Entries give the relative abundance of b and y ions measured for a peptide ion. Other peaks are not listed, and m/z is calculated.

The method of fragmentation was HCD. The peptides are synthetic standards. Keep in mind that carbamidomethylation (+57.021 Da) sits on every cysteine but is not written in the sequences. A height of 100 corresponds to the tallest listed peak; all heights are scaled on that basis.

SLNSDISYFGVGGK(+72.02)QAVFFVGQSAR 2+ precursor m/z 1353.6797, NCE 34
175.1190; 37 [y1]
201.1234; 20 [b2]
315.1663; 15 [b3]
333.1881; 20 [y3]
402.1983; 12 [b4]
517.2253; 34 [b5]
518.2681; 78 [y5]
617.3365; 24 [y6]
764.4050; 53 [y7]
911.4734; 64 [y8]
1010.5418; 28 [y9]
1081.5789; 38 [y10]
1209.6375; 22 [y11]
1409.7535; 18 [y12]
1466.7750; 22 [y13]
1523.7965; 100 [y14]
1622.8649; 17 [y15]
1679.8864; 77 [y16]
1826.9548; 33 [y17]

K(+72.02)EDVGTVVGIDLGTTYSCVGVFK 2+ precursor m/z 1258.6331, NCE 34
147.1128; 9 [y1]
294.1812; 23 [y2]
330.1660; 33 [b2]
445.1929; 100 [b3]
450.2711; 27 [y4]
544.2613; 26 [b4]
549.3395; 14 [y5]
601.2828; 12 [b5]
702.3304; 15 [b6]
801.3989; 7 [b7]
1218.5823; 10 [y11]
1616.7988; 8 [y15]

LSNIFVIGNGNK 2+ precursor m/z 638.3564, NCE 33
147.1128; 55 [y1]
201.1234; 33 [b2]
261.1557; 7 [y2]
315.1663; 56 [b3]
318.1772; 11 [y3]
428.2504; 18 [b4]
432.2201; 11 [y4]
489.2416; 58 [y5]
602.3256; 52 [y6]
701.3940; 47 [y7]
848.4625; 100 [y8]
961.5466; 9 [y9]
1075.5895; 10 [y10]
1162.6215; 18 [y11]

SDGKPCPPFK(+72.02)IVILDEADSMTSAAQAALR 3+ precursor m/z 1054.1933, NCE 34
175.1190; 67 [y1]
288.2030; 19 [y2]
359.2401; 15 [y3]
430.2773; 29 [y4]
558.3358; 25 [y5]
629.3729; 51 [y6]
700.4100; 27 [y7]
787.4421; 66 [y8]
888.4897; 100 [y9]
1019.5302; 58 [y10]
1106.5623; 82 [y11]
1221.5892; 97 [y12]
1292.6263; 49 [y13]
1387.1986; 15 [y25++]
1536.6959; 49 [y15]
1649.7799; 33 [y16]

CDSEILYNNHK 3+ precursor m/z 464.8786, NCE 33
147.1128; 100 [y1]
276.0649; 62 [b2]
284.1717; 44 [y2]
363.0969; 35 [b3]
398.2146; 23 [y3]
492.1395; 58 [b4]
512.2576; 46 [y4]
605.2236; 22 [b5]
675.3209; 66 [y5]
788.4050; 28 [y6]

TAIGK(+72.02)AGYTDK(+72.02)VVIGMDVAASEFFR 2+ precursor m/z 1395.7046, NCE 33
173.0921; 12 [b2]
175.1190; 30 [y1]
286.1761; 11 [b3]
322.1874; 5 [y2]
343.1976; 12 [b4]
469.2558; 16 [y3]
543.3137; 7 [b5]
614.3508; 6 [b6]
685.3304; 17 [y5]
756.3675; 15 [y6]
827.4046; 25 [y7]
926.4730; 55 [y8]
928.4666; 13 [y16++]
1041.5000; 24 [y9]
1172.5405; 15 [y10]
1229.5619; 100 [y11]
1342.6460; 62 [y12]
1441.7144; 46 [y13]
1540.7828; 18 [y14]
1740.8989; 8 [y15]
1855.9259; 10 [y16]
1956.9735; 10 [y17]

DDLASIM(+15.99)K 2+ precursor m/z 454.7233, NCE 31
147.1128; 22 [y1]
231.0612; 50 [b2]
283.1544; 10 [y5++]
294.1482; 40 [y2]
339.6964; 3 [y6++]
344.1452; 29 [b3]
407.2323; 18 [y3]
415.1823; 12 [b4]
494.2643; 54 [y4]
565.3014; 100 [y5]
678.3855; 29 [y6]

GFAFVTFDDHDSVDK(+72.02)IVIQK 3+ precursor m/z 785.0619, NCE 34
147.1128; 15 [y1]
205.0972; 100 [b2]
244.1656; 3 [y4++]
275.1714; 28 [y2]
276.1343; 70 [b3]
388.2554; 34 [y3]
423.2027; 10 [b4]
487.3239; 24 [y4]
522.2711; 3 [b5]
600.4079; 7 [y5]
677.3723; 7 [y11++]
734.8857; 4 [y12++]
792.3992; 6 [y13++]
800.5240; 8 [y6]
865.9334; 9 [y14++]
915.5510; 10 [y7]
916.4573; 22 [y15++]
965.9915; 15 [y16++]
1014.6194; 3 [y8]
1039.5256; 7 [y17++]
1040.0071; 8 [b18++]
1075.0442; 6 [y18++]
1101.6514; 9 [y9]
1216.6783; 12 [y10]
1353.7373; 4 [y11]
1468.7642; 3 [y12]
1583.7911; 4 [y13]

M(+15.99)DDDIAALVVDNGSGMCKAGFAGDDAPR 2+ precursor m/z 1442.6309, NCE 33
175.1190; 96 [y1]
272.1717; 72 [y2]
343.2088; 100 [y3]
458.2358; 76 [y4]
573.2627; 17 [y5]
630.2842; 78 [y6]
701.3213; 87 [y7]
905.4112; 94 [y9]
976.4483; 71 [y10]
1140.0308; 20 [y23++]

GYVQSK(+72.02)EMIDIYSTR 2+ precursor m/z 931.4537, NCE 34
175.1190; 100 [y1]
221.0921; 11 [b2]
363.1987; 4 [y3]
526.2620; 8 [y4]
639.3461; 9 [y5]
754.3730; 9 [y6]
867.4570; 5 [y7]
998.4976; 10 [y8]
1127.5402; 10 [y9]
1327.6562; 9 [y10]
1414.6882; 18 [y11]
1542.7468; 6 [y12]

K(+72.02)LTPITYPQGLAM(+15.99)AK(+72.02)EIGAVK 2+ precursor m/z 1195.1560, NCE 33
147.1128; 11 [y1]
246.1812; 5 [y2]
314.2074; 49 [b2]
317.2183; 5 [y3]
374.2398; 18 [y4]
415.2551; 100 [b3]
487.3239; 11 [y5]
512.3079; 4 [b4]
616.3665; 11 [y6]
625.3920; 6 [b5]
750.9081; 20 [y14++]
751.8998; 4 [b13++]
816.4825; 11 [y7]
832.4398; 5 [y15++]
887.5197; 14 [y8]
1072.5690; 36 [b19++]
1105.5922; 10 [y10]
1275.6978; 11 [y12]
1500.8091; 63 [y14]
1502.7924; 19 [b13]
1663.8723; 9 [y15]
1764.9200; 6 [y16]
1975.0569; 5 [y18]